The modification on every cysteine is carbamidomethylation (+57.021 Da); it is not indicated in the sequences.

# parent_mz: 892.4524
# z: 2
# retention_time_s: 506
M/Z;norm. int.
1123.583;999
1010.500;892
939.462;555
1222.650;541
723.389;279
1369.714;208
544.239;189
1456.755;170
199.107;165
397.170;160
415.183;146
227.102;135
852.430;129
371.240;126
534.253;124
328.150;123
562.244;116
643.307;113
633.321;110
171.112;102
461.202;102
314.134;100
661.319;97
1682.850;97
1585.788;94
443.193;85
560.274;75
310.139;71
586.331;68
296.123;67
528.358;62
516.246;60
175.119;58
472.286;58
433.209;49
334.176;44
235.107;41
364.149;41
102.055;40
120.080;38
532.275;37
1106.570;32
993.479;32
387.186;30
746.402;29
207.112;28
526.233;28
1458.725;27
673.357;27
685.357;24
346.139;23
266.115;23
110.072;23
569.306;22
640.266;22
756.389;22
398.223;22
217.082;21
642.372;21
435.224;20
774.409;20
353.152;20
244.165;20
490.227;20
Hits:
#1 TPESFVLASEHNTPVR (secure)
Mass error: +0.1 ppm
Precursor neutral mass: 1782.890 Da
Peak labels: {"y1": 175.119, "y3": 371.240, "y4": 472.286, "y5": 586.331, "y6": 723.389, "y7": 852.430, "y8": 939.462, "y9": 1010.500, "y10": 1123.583, "y11": 1222.650, "y12": 1369.714, "y12 2+": 685.357, "y13": 1456.755, "y14": 1585.788, "y15": 1682.850, "b2": 199.107, "b3": 328.150, "b4": 415.183, "b5": 562.244, "b6": 661.319, "b7": 774.409, "y5-NH3": 569.306, "y9-NH3": 993.479, "b3-H2O": 310.139, "b4-H2O": 397.170, "b5-H2O": 544.239, "b6-H2O": 643.307, "b7-H2O": 756.389, "a2": 171.112, "a4": 387.186, "a5": 534.253, "a6": 633.321, "a7": 746.402, "int(SF-CO)": 207.112, "int(ES)": 217.082, "int(PE)": 227.102, "int(SF)": 235.107, "int(PES-H2O)": 296.123, "int(PES)": 314.134, "int(SFV)": 334.176, "int(ESF-H2O)": 346.139, "int(ESF)": 364.149, "int(PESF)": 461.202, "int(PESFV)": 560.274, "int(PESFVL)": 673.357, "imm E": 102.055, "imm H": 110.072, "imm F": 120.080}

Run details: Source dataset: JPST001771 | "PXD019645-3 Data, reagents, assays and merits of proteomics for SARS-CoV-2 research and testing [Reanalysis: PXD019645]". Recorded for this sample: material: cells. Enzyme used for proteolysis: trypsin. Run on Orbitrap Fusion Lumos.